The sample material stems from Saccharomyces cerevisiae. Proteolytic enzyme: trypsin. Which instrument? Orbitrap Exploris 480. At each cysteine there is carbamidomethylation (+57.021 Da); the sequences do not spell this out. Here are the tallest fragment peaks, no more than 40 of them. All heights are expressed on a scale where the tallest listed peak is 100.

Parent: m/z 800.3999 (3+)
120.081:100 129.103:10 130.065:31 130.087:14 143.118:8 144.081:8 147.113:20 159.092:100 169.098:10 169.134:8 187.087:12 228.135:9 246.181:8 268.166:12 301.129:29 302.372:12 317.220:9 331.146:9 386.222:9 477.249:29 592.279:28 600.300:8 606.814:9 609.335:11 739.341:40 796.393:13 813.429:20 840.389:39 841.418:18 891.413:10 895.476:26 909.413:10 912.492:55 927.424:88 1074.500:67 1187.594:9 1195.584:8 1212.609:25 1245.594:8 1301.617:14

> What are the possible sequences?
APVLGGNFGVWGGLFSTFDCAVK (99%)

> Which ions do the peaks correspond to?
147.113 → y1
246.181 → y2
317.220 → y3
477.249 → y4
592.279 → y5
739.341 → y6
840.389 → y7
927.424 → y8
1074.500 → y9
1187.594 → y10
1301.617 → y12
169.098 → b2
268.166 → b3
609.335 → b7
813.429 → b9
912.492 → b10
1212.609 → b13
129.103 → y1-18
130.087 → y1-17
909.413 → y8-18
796.393 → b9-17
895.476 → b10-17
1195.584 → b13-17
228.135 → internal LGG
301.129 → internal WGG
331.146 → internal CAV
120.081 → imm. F
159.092 → imm. W

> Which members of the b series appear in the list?
b2, b3, b7, b9, b10 and b13.

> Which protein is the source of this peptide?
Mitochondrial import inner membrane translocase subunit TIM17 (TIM17, P39515), residues 58 to 80.

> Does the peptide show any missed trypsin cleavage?
Zero missed sites.